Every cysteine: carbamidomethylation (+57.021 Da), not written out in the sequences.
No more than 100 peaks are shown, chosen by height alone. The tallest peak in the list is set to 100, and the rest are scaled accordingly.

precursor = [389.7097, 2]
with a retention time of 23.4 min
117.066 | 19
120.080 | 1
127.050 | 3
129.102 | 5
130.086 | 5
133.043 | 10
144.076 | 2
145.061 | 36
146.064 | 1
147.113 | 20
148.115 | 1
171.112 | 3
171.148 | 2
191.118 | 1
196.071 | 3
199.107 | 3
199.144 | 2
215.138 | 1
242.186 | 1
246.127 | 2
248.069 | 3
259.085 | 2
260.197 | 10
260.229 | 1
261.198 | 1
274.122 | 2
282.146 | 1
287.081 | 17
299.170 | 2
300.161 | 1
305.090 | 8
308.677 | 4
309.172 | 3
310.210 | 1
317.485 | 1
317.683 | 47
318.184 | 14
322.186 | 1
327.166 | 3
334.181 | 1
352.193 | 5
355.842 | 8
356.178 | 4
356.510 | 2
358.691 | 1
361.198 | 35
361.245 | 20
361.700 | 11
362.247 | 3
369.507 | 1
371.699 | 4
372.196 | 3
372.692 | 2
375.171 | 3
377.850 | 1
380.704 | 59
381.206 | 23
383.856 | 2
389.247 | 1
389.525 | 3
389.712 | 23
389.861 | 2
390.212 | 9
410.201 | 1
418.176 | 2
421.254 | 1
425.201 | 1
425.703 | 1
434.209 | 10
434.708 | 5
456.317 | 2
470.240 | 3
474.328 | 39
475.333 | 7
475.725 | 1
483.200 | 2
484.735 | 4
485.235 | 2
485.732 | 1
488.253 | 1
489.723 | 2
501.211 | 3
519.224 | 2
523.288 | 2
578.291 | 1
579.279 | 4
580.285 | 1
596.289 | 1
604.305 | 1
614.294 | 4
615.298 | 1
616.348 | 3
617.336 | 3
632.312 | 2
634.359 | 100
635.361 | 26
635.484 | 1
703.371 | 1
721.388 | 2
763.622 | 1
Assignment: GSCLTLK
Probability correct: 99%
Modified residues: only the fixed ones
Formula: C32H59N9O11S
Error: -0.8 ppm
Intensity explained: 84%
Bonds covered: 6 of 6
Residues whose order the peaks leave open: none
Peak annotations: 147.113: y1 | 260.197: y2 | 361.245: y3 | 474.328: y4 | 634.359: y5 | 317.683: y5²⁺ | 721.388: y6 | 361.198: y6²⁺ | 145.061: b2 | 305.090: b3 | 418.176: b4 | 519.224: b5 | 632.312: b6 | 129.102: y1-H2O | 130.086: y1-NH3 | 242.186: y2-H2O | 456.317: y4-H2O | 616.348: y5-H2O | 617.336: y5-NH3 | 308.677: y5-H2O²⁺ | 309.172: y5-NH3²⁺ | 352.193: y6-H2O²⁺ | 127.050: b2-H2O | 287.081: b3-H2O | 501.211: b5-H2O | 614.294: b6-H2O | 117.066: a2 | 380.704: parent-H2O²⁺ | 389.712: parent²⁺ | 215.138: int LT | 246.127: int CL-CO | 248.069: int SC | 274.122: int CL | 375.171: int CLT | 488.253: int CLTL | 133.043: imm(C(cam)) | 146.064: b2 M+1 | 148.115: y1 M+1 | 261.198: y2 M+1 | 318.184: y5²⁺ M+1 | 361.700: y6²⁺ M+1 | 362.247: y3 M+1 | 381.206: parent-H2O²⁺ M+1 | 390.212: parent²⁺ M+1 | 475.333: y4 M+1 | 615.298: b6-H2O M+1 | 635.361: y5 M+1

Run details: Experimental condition: run type: standard. Fragmentation: HCD. Sample: chemically synthesised peptides.